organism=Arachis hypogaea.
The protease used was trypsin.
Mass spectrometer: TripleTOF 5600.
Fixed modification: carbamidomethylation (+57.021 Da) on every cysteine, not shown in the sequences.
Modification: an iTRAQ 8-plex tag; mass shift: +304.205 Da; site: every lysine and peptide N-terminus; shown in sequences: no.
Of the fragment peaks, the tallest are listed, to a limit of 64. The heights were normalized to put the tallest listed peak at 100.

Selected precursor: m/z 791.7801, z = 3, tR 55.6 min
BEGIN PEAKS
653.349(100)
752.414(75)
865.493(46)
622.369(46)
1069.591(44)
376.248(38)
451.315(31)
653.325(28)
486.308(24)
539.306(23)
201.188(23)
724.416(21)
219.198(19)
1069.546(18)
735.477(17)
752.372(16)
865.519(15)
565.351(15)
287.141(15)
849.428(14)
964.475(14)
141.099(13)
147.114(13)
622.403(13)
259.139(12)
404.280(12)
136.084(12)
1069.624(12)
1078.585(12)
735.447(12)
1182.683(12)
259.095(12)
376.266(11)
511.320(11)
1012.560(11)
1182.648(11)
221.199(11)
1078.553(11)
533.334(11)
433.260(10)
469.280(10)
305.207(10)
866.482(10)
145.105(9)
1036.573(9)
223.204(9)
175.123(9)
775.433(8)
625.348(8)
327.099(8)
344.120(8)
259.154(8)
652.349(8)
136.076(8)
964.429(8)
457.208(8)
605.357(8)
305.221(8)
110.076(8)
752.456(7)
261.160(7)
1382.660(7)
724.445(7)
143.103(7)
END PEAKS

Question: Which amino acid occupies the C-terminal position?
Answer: Lysine, K.

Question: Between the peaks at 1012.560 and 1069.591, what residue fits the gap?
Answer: Gap of 57.031 observed, consistent with residue mass 57.021 for glycine (G).

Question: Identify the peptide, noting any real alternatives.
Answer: AYNVLFGLINNDLGNK
Estimated confidence: 99%
Alternative assignments: none close

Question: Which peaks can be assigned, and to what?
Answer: {"653.349": "b3", "752.414": "b4", "622.369": "y3", "1069.591": "b7", "376.248": "b1", "451.315": "y1", "539.306": "b2", "735.477": "y4", "865.519": "b5", "565.351": "y2", "1078.585": "y7", "1182.683": "b8", "511.320": "a2", "1012.560": "b6", "625.348": "a3", "344.120": "int(NND)", "136.076": "imm. Y", "605.357": "y3-17"}

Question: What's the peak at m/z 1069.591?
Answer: Assignment for m/z 1069.591: b7, i.e. the first 7 residues (AYNVLFG), charge 1+.

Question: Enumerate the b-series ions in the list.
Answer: b1, b2, b3, b4, b5, b6, b7 and b8.

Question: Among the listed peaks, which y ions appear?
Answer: y1, y2, y3, y4 and y7.